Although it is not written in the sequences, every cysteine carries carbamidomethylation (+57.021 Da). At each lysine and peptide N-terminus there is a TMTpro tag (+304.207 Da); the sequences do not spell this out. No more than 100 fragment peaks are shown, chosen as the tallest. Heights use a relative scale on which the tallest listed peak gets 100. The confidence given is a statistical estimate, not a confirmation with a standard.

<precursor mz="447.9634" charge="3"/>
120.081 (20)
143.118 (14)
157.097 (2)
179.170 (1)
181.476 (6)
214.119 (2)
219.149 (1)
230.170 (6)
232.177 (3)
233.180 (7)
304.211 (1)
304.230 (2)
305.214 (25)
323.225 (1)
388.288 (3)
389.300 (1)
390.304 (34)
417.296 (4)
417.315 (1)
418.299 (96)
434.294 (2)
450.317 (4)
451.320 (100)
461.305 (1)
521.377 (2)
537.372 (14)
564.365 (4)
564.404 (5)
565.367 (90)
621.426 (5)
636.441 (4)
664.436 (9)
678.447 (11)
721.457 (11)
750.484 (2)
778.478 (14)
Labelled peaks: y1 (451.320); y2 (564.404); y3 (621.426); y4 (678.447); b1 (418.299); b2 (565.367); b3 (664.436); b4 (721.457); b5 (778.478); y1-17 (434.294); a1 (390.304); a2 (537.372); a3 (636.441); a5 (750.484); internal VG (157.097); internal VGG (214.119); F immonium (120.081); whole tag (305.214)
Peptide call: LFVGGIK [0.50]; else IFVGGIK [0.30]; else LFVGGLK [0.15]
Observed mass: 1340.868 Da

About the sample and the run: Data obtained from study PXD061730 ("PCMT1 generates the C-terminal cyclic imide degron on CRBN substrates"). The study covers Homo sapiens and Mus musculus. Experimental condition: run type: fraction series; material: hippocampus; tmt channels: wild type and Crbn knockout mice (4 each); fraction: 14. The digest was prepared with trypsin. Instrument used: Orbitrap Eclipse. Fragmentation used: HCD.